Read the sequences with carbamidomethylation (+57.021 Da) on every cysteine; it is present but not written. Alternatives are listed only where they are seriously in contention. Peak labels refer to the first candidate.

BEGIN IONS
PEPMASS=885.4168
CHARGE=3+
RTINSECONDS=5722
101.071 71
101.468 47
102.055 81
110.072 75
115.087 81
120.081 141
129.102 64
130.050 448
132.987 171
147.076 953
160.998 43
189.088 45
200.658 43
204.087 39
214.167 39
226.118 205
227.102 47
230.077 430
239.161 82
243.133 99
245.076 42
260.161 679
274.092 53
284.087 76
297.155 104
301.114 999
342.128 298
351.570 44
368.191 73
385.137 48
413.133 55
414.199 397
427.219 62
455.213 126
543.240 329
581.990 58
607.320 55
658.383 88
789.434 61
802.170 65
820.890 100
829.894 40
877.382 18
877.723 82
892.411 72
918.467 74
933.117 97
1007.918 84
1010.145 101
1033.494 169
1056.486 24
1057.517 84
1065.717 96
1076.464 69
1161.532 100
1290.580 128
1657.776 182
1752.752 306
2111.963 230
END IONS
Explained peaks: 147.08 -> y1+ +Q | 260.16 -> y2+ +L | 658.38 -> y5+ +RLE | 789.43 -> y6+ +M | 918.47 -> y7+ +E | 1033.49 -> y8+ +D | 1290.58 -> y10+ +EQ | 1657.78 -> y14+ | 2111.96 -> y18+ | 1056.49 -> y18++ | 230.08 -> b2+ +ND | 301.11 -> b3+ +A | 414.20 -> b4+ +L | 543.24 -> b5+ +E | 130.05 -> y1-NH3+ | 243.13 -> y2-NH3+ | 820.89 -> y14-NH3++ | 284.09 -> b3-NH3+ | 226.12 -> int. PQ | 227.10 -> int. EP | 245.08 -> int. ED | 297.16 -> int. PQA | 342.13 -> int. PED | 368.19 -> int. PQAA | 455.21 -> int. PEDL | 101.07 -> immonium Q | 102.06 -> immonium E
Leading candidate: NDALEPEDLPQAAEQDEMRLELQ (confidence 99%)
Precursor error: +4.1 ppm
Explained intensity: 73%
Backbone bonds with an ion: 12 of 22
Organism: Mus musculus
Precursor neutral mass: 2653.229 Da
Order not fixed by the main ion series: N1-D2, P6-L9, P10-A13, E14-Q15, R19-E21

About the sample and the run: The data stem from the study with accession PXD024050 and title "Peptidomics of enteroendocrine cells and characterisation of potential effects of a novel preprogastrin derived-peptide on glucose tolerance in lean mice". The sample is from Mus musculus. The peptides were not produced by a protease digestion step. Instrument: Q Exactive.